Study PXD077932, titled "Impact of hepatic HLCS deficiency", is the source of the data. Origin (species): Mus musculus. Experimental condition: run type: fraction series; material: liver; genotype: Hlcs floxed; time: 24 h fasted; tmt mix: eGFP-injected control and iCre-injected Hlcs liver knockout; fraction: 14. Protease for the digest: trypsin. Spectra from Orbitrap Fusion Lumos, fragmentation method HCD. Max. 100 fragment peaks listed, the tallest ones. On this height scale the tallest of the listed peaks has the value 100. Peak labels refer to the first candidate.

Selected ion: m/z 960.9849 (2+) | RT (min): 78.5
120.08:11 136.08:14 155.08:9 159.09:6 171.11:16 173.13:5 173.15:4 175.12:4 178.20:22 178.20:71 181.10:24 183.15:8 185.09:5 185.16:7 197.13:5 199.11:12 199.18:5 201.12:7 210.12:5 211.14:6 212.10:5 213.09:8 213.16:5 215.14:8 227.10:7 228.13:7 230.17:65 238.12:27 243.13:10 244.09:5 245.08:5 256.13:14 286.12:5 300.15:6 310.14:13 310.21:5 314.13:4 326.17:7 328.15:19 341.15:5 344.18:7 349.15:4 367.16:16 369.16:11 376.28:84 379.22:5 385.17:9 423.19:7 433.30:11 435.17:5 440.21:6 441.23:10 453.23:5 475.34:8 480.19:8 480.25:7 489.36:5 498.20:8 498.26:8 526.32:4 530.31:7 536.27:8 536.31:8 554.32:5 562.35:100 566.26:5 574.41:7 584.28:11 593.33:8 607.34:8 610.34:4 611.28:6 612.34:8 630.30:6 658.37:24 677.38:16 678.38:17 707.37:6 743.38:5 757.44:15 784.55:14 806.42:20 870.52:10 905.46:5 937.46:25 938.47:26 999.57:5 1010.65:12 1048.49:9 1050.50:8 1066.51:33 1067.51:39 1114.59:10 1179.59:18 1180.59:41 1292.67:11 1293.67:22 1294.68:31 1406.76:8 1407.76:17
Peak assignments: y(1)+ +K[TMT6plex] at 376.28 | y(2)+ +W at 562.35 | y(3)+ +D at 677.38 | y(4)+ +E at 806.42 | y(5)+ +M at 937.46 | y(6)+ +E at 1066.51 | y(7)+ +I at 1179.59 | y(8)+ +L at 1292.67 | b(3)+ +MGP at 286.12 | y(6)-H2O+ at 1048.49 | b(4)-H2O+ at 369.16 | b(5)-H2O+ at 498.20 | b(6)-H2O+ at 611.28 | internal GPT-H2O at 238.12 | internal GPT at 256.13 | internal PTE-H2O at 310.14 | internal TEL-H2O at 326.17 | internal PTE at 328.15 | internal TEL at 344.18 | internal GPTE at 385.17 | internal PTEL at 441.23 | internal PTELL at 554.32 | immonium W at 159.09 | whole tag at 230.17 | y(5)+ M+1 at 938.47 | y(6)+ M+1 at 1067.51
Proposed peptide: MGPTELLIEMEDWK[TMT6plex]
Certainty: 99%
Runners-up: none
Modified residues: a TMT 6/10/11-plex tag on K14 | Explained intensity: 44% | Bonds covered: 9 of 13 | Protein: Fibrinogen beta chain (Fgb, Q8K0E8) | Location: 325-338 | Organism: Mus musculus | Precursor neutral mass: 1919.955 Da | Order not shown by the fragments: M1-P3, T4-L6